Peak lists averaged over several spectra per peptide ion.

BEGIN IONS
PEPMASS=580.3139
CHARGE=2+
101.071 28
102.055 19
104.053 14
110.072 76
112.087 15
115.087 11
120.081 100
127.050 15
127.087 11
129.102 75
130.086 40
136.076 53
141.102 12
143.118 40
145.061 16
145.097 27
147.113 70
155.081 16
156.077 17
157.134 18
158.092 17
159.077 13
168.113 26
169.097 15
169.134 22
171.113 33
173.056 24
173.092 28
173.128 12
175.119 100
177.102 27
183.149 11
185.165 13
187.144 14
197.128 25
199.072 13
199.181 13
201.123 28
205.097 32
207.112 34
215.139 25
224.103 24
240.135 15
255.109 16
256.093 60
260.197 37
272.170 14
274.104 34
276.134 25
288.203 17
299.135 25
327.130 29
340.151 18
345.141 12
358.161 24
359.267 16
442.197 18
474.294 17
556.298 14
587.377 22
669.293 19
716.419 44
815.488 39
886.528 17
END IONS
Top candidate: GDTAVELDVLK [99%]
Modified residues: none; Elemental formula: C50H86N12O19; Cleavages seen: 9 of 10; Protein: Citrate synthase (gltA, P0ABH7); Residues: 12-22; Protein's organism: Escherichia coli
Assigned peaks: 129.102 y1-H2O | 147.113 y1 | 256.093 b3-H2O | 716.419 y6 | 130.086 y1-NH3 | 815.488 y7 | 260.197 y2 | 274.104 b3 | 327.130 b4-H2O | 358.161 int. ELD | 173.056 b2 | 587.377 y5 | 102.055 E immonium | 340.151 int. ELD-H2O | 474.294 y4 | 886.528 y8 | 359.267 y3 | 145.061 a2 | 345.141 b4

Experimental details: The sample was prepared from Escherichia coli. Frag. method: HCD.